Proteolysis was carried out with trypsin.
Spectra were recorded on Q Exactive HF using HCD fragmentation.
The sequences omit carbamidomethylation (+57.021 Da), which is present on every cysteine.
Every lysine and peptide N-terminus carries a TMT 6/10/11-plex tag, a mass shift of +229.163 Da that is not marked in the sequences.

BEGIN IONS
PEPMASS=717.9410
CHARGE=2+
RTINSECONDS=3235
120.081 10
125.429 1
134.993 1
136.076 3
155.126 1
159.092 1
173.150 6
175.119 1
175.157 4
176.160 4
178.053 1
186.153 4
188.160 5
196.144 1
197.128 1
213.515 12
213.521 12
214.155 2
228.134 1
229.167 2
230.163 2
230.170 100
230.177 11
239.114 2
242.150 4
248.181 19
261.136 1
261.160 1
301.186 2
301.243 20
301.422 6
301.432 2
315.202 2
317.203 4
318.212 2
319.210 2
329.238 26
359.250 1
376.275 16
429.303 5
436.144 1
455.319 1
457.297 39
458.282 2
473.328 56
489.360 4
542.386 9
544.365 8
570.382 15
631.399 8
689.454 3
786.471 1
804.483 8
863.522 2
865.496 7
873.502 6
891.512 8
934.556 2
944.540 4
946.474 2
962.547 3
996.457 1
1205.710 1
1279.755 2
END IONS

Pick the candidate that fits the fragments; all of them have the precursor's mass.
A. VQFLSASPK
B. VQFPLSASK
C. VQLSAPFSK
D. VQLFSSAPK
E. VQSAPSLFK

Answer D: VQLFSSAPK. Matched b and y ions per candidate: 7 for A, 3 for B, 5 for C, 11 for D and 3 for E.

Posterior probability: 99%
Ion assignments:
230.170	cleaved tag
473.328	y2
457.297	b2
329.238	b1
301.243	a1
376.275	y1
570.382	b3
120.081	imm F
542.386	a3
804.483	b5
891.512	b6
544.365	y3
631.399	y4
865.496	y6
873.502	b6-H2O
429.303	a2
242.150	internal QL
944.540	b7-H2O
962.547	b7
214.155	internal QL-CO
934.556	a7
863.522	a6
455.319	y2-H2O
359.250	y1-NH3
261.160	internal LF
786.471	b5-H2O